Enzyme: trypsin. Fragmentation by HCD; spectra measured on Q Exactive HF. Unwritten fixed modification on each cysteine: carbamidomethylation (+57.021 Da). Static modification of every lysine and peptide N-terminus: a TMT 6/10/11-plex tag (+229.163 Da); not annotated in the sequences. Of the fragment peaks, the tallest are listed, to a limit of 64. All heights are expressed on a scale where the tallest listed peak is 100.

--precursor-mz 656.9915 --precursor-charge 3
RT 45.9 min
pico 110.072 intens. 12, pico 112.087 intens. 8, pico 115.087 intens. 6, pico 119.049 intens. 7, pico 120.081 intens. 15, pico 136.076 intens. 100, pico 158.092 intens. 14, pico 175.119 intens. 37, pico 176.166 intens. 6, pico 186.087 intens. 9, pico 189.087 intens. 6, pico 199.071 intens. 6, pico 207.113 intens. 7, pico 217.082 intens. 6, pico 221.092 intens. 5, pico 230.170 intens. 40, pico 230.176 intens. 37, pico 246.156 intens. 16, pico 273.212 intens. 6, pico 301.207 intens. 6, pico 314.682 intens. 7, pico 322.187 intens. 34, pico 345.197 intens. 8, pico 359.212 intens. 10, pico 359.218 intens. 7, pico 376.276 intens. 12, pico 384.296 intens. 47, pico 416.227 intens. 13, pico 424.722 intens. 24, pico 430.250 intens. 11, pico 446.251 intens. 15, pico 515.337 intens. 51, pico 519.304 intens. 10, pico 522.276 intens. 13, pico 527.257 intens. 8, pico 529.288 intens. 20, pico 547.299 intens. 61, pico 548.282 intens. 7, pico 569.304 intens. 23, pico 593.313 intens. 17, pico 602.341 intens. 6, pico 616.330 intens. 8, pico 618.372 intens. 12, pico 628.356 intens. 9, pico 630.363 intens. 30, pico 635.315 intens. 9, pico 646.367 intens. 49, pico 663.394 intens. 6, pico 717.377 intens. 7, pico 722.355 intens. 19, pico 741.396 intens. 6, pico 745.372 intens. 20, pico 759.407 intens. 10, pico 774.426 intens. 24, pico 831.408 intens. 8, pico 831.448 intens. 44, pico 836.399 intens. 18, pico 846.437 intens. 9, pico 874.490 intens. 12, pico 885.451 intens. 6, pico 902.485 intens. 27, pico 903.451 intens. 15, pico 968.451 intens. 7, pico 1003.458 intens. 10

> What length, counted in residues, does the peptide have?
Number of residues: 15.

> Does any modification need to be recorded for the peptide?
Negative.

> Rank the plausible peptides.
EYAENIGDGRSPEFR
Probability correct: 0.99

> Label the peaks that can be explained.
112.087 imm(R-NH3); 120.081 imm(F); 136.076 imm(Y); 158.092 y_1-NH3; 175.119 y_1; 230.170 whole tag; 322.187 y_2; 359.212 b_1; 424.722 y_7(2+); 522.276 b_2; 548.282 y_4; 593.313 b_3; 635.315 y_5; 722.355 b_4; 831.408 y_7-NH3; 836.399 b_5; 1003.458 y_9-NH3